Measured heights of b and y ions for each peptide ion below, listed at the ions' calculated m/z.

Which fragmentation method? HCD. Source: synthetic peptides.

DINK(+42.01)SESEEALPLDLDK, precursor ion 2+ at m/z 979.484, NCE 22
262.140	3	y2
375.224	4	y3
490.251	5	y4
513.267	12	b4
700.388	100	y6
729.341	3	b6
808.407	4	y14 2+
813.472	12	y7
865.428	15	y15 2+
884.509	9	y8
945.416	4	b8
1013.551	9	y9
1074.459	9	b9
1142.594	4	y10
1145.496	19	b10
1229.626	17	y11
1258.580	36	b11
1358.669	10	y12
1445.701	19	y13

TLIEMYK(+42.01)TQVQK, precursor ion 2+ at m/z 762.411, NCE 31
147.113	12	y1
215.139	100	b2
275.171	11	y2
328.223	15	b3
374.240	13	y3
457.266	14	b4
468.761	2	y7 2+
502.298	14	y4
534.281	5	y8 2+
588.306	2	b5
603.346	41	y5
773.452	35	y6
921.475	2	b7
936.515	52	y7
1067.555	55	y8
1196.598	62	y9
1309.682	31	y10

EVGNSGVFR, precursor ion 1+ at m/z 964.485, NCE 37
175.119	100	y1
229.118	15	b2
286.140	14	b3
322.187	16	y2
478.277	15	y4
544.236	13	b6
565.309	22	y5
736.374	13	y7
835.442	36	y8

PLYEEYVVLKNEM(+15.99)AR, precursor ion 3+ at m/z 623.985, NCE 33
175.119	21	y1
211.144	100	b2
246.156	8	y2
374.207	19	b3
382.690	15	y6 2+
393.191	17	y3
439.232	13	y7 2+
488.766	14	y8 2+
522.234	19	y4
538.300	16	y9 2+
619.832	19	y10 2+
632.293	37	b5
636.277	72	y5
684.353	13	y11 2+
748.874	25	y12 2+
764.372	82	y6
795.356	40	b6
830.406	71	y13 2+
877.456	79	y7
886.948	31	y14 2+
894.424	26	b7
976.524	64	y8
993.493	7	b8
1075.593	25	y9
1238.656	10	y10
1367.699	7	y11

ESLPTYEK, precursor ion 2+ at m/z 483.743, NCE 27
147.113	4	y1
217.082	7	b2
276.155	4	y2
319.163	67	y5 2+
375.705	5	y6 2+
439.219	10	y3
540.266	16	y4
637.319	100	y5
750.403	10	y6
837.435	4	y7

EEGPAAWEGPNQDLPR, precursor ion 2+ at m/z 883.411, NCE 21
272.172	42	y2
385.256	16	y3
484.204	11	b5
500.283	11	y4
555.241	42	b6
725.857	37	y13 2+
741.320	26	b7
754.368	74	y14 2+
839.437	26	y7
870.363	32	b8
896.458	100	y8
927.384	5	b9
1025.501	63	y9
1211.580	68	y10
1282.617	16	y11
1494.650	5	b14

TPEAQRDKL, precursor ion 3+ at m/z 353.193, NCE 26
132.102	5	y1
199.108	18	b2
260.197	5	y2
330.195	2	y5 2+
365.714	15	y6 2+
430.235	30	y7 2+
463.738	2	b8 2+
478.762	100	y8 2+
531.325	3	y4
659.383	7	y5
730.421	28	y6
859.463	19	y7

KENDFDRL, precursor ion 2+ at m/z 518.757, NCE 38
132.102	2	y1
258.145	6	b2
288.203	28	y2
372.188	2	b3
403.230	4	y3
487.215	5	b4
550.298	40	y4
665.325	16	y5
749.310	3	b6
779.368	73	y6
908.411	100	y7

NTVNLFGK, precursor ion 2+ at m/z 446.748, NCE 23
147.113	7	y1
204.134	14	y2
216.098	33	b2
315.166	6	b3
339.203	2	y6 2+
351.203	10	y3
389.727	7	y7 2+
464.287	7	y4
542.293	2	b5
578.330	56	y5
677.398	100	y6
778.446	13	y7